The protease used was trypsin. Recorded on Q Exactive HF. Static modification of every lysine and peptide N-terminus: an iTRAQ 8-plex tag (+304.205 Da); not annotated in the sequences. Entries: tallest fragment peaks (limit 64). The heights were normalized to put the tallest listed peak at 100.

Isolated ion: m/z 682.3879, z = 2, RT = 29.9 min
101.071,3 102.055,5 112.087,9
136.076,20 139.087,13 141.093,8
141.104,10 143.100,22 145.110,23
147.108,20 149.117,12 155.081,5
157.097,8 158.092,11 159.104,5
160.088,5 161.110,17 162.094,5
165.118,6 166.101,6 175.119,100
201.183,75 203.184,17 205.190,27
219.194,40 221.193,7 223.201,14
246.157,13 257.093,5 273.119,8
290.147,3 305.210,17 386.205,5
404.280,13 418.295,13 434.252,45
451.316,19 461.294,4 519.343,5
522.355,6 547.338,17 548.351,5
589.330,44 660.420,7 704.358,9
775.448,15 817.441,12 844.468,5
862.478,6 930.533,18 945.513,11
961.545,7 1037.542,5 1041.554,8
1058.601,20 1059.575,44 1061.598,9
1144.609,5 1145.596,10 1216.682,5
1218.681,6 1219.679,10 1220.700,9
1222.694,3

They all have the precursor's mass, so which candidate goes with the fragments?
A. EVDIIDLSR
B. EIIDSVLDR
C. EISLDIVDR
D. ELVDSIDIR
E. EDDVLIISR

Answer B: EIIDSVLDR.

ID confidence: 99%
Peaks accounted for: y1 (175.119), b1 (434.252), y5 (589.330), y8 (930.533), b2 (547.338), tag ion (305.210), b4 (775.448), y7 (817.441), y1-NH3 (158.092), y6 (704.358), R-NH3 immonium (112.087), y2-NH3 (273.119), b6 (961.545), b3 (660.420), b5 (862.478), E immonium (102.055), b5-H2O (844.468), y3-NH3 (386.205), a2 (519.343), y2 (290.147)